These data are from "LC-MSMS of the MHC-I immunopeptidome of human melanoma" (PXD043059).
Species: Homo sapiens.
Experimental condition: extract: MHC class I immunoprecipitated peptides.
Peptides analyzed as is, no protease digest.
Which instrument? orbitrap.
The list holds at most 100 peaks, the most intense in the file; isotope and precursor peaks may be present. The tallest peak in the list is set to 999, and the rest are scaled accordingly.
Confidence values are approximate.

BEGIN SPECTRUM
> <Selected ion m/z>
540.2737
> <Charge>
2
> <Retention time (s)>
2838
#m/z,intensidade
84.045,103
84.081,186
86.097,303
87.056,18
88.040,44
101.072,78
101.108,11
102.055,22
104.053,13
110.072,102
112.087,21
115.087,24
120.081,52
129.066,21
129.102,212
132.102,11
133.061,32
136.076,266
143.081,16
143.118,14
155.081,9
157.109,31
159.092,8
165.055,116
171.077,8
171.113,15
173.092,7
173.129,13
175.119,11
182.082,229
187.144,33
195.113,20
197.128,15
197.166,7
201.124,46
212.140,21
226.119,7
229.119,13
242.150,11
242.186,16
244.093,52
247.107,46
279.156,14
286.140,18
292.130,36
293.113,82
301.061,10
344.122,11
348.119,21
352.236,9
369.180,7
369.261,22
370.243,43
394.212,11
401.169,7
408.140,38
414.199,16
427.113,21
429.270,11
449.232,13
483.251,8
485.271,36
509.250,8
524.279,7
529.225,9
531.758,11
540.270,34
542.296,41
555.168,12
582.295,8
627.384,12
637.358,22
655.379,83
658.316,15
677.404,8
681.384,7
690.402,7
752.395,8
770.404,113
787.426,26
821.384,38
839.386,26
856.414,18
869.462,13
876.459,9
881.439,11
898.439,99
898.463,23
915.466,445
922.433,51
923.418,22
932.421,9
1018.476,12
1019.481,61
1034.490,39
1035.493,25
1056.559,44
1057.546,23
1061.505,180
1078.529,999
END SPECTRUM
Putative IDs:
#1 KLQDGLDQY | 99%
Modifications: none
Molecular formula: C47H74N12O17
Mass error: +3.1 ppm
Cleavages seen: 7 of 8
Source protein: Armadillo-like helical domain-containing protein 3 (ARMH3, Q5T2E6)
Protein positions: 635-643
Species: Homo sapiens
Measured neutral mass: 1078.533 Da
Peak annotations: Q-NH3 immonium = 84.05, K-NH3 immonium = 84.08, L/I immonium = 86.10, D immonium = 88.04, Q immonium = 101.07, a1 = 101.11, Y immonium = 136.08, y1 = 182.08, b2 = 242.19, internal DGL = 286.14, y2-H2O = 292.13, y2-NH3 = 293.11, b3-H2O = 352.24, b3 = 370.24, internal DGLD = 401.17, y3-NH3 = 408.14, internal LQDG = 414.20, b4 = 485.27, b5-H2O = 524.28, p-NH3++ = 531.76, p++ = 540.27, b5 = 542.30, a6 = 627.38, b6-H2O = 637.36, b6 = 655.38, b7-H2O = 752.40, b7 = 770.40, b8-NH3 = 881.44, b8 = 898.46